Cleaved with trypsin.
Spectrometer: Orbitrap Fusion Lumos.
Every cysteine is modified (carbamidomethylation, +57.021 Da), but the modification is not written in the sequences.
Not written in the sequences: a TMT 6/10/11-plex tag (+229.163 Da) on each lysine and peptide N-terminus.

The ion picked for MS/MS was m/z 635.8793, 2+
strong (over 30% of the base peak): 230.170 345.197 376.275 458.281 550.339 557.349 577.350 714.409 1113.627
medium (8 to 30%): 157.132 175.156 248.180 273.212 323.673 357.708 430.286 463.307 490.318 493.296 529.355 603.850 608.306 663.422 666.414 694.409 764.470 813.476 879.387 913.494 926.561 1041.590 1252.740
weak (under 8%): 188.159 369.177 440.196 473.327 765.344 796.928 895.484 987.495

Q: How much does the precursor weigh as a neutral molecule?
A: (m/z − 1.00728) × 2 = 1269.744 Da.

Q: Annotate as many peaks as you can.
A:
* 230.170 = whole tag
* 345.197 = b1
* 357.708 = y4^2
* 376.275 = y1
* 430.286 = a2
* 458.281 = b2
* 490.318 = y2
* 529.355 = a3
* 557.349 = b3
* 577.350 = y3
* 666.414 = a4
* 694.409 = b4
* 714.409 = y4
* 813.476 = y5
* 895.484 = b6
* 926.561 = y6

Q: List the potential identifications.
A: DLVHSNK
Estimated confidence: high, 99%

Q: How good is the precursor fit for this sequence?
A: Calculated m/z: 635.8796; error: -0.5 ppm.

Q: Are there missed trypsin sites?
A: No.

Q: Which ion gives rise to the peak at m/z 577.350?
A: Peak m/z 577.350 -> y3: the last 3 residues (SNK), charge 1+.

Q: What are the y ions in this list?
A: y1, y2, y3, y4, y5 and y6.